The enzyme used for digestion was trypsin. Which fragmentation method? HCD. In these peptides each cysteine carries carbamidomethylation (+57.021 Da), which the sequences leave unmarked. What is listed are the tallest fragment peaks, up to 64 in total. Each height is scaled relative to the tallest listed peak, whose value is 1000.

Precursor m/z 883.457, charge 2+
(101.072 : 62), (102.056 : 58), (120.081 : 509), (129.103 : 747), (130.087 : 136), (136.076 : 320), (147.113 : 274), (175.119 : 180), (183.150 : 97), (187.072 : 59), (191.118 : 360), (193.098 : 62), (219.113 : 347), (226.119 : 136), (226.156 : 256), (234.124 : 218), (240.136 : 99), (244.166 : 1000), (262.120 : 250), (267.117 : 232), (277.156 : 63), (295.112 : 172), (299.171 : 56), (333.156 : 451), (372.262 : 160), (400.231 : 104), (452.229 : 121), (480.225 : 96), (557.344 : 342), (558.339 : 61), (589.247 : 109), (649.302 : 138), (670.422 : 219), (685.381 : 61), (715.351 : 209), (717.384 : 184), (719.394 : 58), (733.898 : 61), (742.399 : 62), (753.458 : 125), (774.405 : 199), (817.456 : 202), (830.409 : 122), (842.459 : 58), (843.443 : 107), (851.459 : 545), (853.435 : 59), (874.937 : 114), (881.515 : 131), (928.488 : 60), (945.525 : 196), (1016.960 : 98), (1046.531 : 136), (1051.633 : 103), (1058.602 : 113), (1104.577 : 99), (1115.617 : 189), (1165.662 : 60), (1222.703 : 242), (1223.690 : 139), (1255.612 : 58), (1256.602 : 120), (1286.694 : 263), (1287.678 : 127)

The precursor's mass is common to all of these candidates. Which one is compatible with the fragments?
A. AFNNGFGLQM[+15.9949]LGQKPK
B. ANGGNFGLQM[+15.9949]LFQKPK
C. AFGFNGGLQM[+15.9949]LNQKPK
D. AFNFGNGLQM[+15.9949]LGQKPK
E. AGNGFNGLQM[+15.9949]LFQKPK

Selected: D, AFNFGNGLQM[+15.9949]LGQKPK. The b and y ions that match come to 13 for A, 4 for B, 6 for C, 15 for D and 4 for E.

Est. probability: 99%
Labelled peaks:
imm. Q 101.072
imm. F 120.081
y1-H2O 129.103
y1-NH3 130.087
y1 147.113
a2 191.118
b2 219.113
y2-H2O 226.156
int. FN-CO 234.124
y2 244.166
int. FN 262.120
int. GLQ 299.171
b3 333.156
y3 372.262
a4 452.229
b4 480.225
y5 557.344
y6 670.422
y13-CH4SO++ 685.381
y13++ 717.384
y7-CH4SO 753.458
y14++ 774.405
y7 817.456
precursor-CH4SO++ 851.459
precursor-NH3++ 874.937
y8-NH3 928.488
y8 945.525
y10-CH4SO 1051.633
y9 1058.602
y10 1115.617
y12 1286.694